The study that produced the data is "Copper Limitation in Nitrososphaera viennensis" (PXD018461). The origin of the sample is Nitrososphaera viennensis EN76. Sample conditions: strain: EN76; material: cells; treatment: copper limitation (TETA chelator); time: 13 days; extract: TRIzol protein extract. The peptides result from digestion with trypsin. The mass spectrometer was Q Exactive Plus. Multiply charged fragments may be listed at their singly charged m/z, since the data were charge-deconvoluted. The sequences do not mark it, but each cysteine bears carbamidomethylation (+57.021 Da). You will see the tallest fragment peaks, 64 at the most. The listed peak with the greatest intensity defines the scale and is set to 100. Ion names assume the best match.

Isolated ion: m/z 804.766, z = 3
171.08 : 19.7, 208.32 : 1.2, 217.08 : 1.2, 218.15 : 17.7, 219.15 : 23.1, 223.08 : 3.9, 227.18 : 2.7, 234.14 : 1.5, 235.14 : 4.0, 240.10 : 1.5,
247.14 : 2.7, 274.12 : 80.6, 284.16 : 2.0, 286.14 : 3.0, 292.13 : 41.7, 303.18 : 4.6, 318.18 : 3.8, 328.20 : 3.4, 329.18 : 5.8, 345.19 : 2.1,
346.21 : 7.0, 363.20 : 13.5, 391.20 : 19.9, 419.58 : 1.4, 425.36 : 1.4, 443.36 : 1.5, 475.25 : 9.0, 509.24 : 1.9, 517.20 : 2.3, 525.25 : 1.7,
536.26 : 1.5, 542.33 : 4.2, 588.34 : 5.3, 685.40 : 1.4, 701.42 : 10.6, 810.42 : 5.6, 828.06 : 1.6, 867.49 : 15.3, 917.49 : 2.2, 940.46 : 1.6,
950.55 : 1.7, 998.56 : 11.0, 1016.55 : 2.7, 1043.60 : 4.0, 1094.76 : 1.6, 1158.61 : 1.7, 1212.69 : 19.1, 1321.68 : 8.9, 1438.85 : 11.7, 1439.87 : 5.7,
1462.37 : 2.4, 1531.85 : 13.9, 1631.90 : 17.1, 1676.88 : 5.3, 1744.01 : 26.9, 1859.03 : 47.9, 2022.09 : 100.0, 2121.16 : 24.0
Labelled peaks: [(218.15, "y2 +AK"), (346.21, "y3 +Q"), (475.25, "y4 +E"), (588.34, "y5 +L"), (701.42, "y6 +L"), (917.49, "y8 +TD"), (1016.55, "y9 +V"), (1212.69, "y11 +PV"), (1531.85, "y13 +YR"), (1744.01, "y15 +IV"), (1859.03, "y16 +D"), (2022.09, "y17 +Y"), (2121.16, "y18 +V"), (292.13, "b3 +GSF"), (391.20, "b4 +V"), (328.20, "y3-18"), (329.18, "y3-17"), (998.56, "y9-18"), (274.12, "b3-18"), (536.26, "b5-18"), (363.20, "a4"), (217.08, "internal TD"), (219.15, "internal FV-28"), (227.18, "internal LL"), (247.14, "internal FV")]
Likeliest peptide: GSFVYDIVYRPVVTDLLEQAK
Estimated confidence: 99%
Modified residues: none; Formula: C112H174N26O33; Calculated monoisotopic mass: 2411.2737 Da; Cleavages seen: 13 of 20